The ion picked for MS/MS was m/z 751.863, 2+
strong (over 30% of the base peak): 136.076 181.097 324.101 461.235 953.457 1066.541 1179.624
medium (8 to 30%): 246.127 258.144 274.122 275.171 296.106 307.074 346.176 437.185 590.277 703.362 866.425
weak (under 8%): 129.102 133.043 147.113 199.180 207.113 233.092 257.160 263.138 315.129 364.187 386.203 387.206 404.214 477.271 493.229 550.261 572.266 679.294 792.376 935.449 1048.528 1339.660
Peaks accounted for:
* 129.102 = y1-H2O
* 133.043 = C(cam) immonium
* 136.076 = Y immonium
* 147.113 = y1
* 246.127 = int. C[Carbamidomethyl]I-CO
* 257.160 = y2-H2O
* 258.144 = y2-NH3
* 274.122 = int. C[Carbamidomethyl]I
* 275.171 = y2
* 296.106 = a2
* 315.129 = int. GEQ
* 324.101 = b2
* 346.176 = int. LSY-H2O
* 364.187 = int. LSY
* 386.203 = y3-H2O
* 387.206 = int. C[Carbamidomethyl]IL
* 404.214 = y3
* 437.185 = b3
* 461.235 = y4
* 477.271 = int. ILSY
* 493.229 = int. SYLE
* 572.266 = y5-H2O
* 590.277 = y5
* 703.362 = y6
* 866.425 = y7
* 935.449 = y8-H2O
* 953.457 = y8
* 1048.528 = y9-H2O
* 1066.541 = y9
* 1179.624 = y10
* 1339.660 = y11
Suggested sequence: YC[Carbamidomethyl]ILSYLEGEQK
Certainty: firm
Theoretical neutral mass: 1501.7123 Da
Intensity explained: 85%
Backbone bonds with an ion: 11 of 11
Observed mass: 1501.711 Da
Residues whose order the peaks leave open: none

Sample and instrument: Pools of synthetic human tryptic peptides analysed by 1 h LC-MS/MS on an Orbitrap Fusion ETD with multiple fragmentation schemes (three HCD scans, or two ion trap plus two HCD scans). Fragmentation was done with HCD. Material: synthetic peptides.